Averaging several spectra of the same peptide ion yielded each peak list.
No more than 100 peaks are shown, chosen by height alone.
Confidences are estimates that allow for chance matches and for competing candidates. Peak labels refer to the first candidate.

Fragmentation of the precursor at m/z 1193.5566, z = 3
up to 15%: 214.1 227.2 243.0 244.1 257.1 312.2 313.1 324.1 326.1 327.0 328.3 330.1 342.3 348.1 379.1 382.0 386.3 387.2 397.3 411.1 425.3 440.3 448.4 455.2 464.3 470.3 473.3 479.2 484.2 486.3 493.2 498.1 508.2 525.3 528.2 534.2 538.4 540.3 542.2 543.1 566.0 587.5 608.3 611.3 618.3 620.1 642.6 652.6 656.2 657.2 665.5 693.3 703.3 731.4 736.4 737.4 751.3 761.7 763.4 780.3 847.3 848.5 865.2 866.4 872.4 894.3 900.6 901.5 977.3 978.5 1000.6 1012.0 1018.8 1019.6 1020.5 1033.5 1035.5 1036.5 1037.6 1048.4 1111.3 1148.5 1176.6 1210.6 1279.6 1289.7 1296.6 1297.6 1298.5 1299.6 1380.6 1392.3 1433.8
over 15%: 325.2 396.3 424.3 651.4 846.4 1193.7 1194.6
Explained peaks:
mz,ion
348.1,y3 +SNK
479.2,y4 +M
608.3,y5 +E
736.4,y7 +GA
978.5,y9 +IE
1035.5,y10 +G
1297.6,y12 +FN(+0.98)
894.3,y17²⁺
1279.6,y24²⁺
325.2,b3 +Q(-17.03)VN
424.3,b4 +V
538.4,b5 +N
651.4,b6 +L
763.4,b7-NH3
1433.8,b13-H2O
396.3,a4
652.6,b6 M+1
1036.5,y10 M+1
1298.5,y12 M+1
ID: Q(-17.03)VNVNLELQQSSQNQVDSSSIFN(+0.98)GIEGAEMSNK
Certainty: likely
Could also be: Q(-17.03)VNVNLELQQSSQN(+0.98)QVDSSSIFNGIEGAEMSNK - long shot
From protein: Periplasmic serine endoprotease DegP (degP, P0C0V0)

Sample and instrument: The origin of the sample is Escherichia coli. Dissociation method: HCD. Fragment m/z values are accurate only to about 0.5.